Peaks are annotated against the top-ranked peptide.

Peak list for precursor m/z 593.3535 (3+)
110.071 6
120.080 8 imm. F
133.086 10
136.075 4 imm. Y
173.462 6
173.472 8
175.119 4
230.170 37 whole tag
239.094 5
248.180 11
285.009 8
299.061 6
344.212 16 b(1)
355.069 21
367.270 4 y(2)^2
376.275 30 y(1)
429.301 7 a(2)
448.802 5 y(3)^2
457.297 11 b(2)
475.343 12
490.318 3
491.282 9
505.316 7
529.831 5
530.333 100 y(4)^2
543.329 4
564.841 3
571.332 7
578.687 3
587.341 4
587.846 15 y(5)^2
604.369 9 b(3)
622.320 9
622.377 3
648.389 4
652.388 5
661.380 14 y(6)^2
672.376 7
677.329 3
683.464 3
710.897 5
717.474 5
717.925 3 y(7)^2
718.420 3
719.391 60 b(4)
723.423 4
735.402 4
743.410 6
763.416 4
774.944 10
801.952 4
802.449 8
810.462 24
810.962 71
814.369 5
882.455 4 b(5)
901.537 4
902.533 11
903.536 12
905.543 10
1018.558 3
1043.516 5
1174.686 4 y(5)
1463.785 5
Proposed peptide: [TMT6plex]-NIFN[Deamidated]YYK[TMT6plex]K[TMT6plex] - 0.99
PTMs: a TMT 6/10/11-plex tag on the N-terminus, deamidation on N4, a TMT 6/10/11-plex tag on K7 and a TMT 6/10/11-plex tag on K8 | Molecular formula: C77[13C]12H135N14[15N]3O20 | Calculated mass: 1777.0383 Da | Explained intensity: 47% | Cleavages seen: 7 of 7 | Protein: Transaldolase (CTHT_0013420, G0S1F6) | Taxon: Chaetomium thermophilum

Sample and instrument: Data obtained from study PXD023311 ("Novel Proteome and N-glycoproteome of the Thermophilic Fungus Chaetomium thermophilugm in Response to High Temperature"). This sample is of Thermochaetoides thermophila origin. Conditions of this sample: strain: CGMCC 3.17990; material: mycelium; medium: CCM medium; time: 3 days growth; temperature: 30, 50 and 55 °C mixed in one TMT set; fraction: 3. The enzyme used for digestion was trypsin. Spectra from Q Exactive Plus, fragmentation method HCD.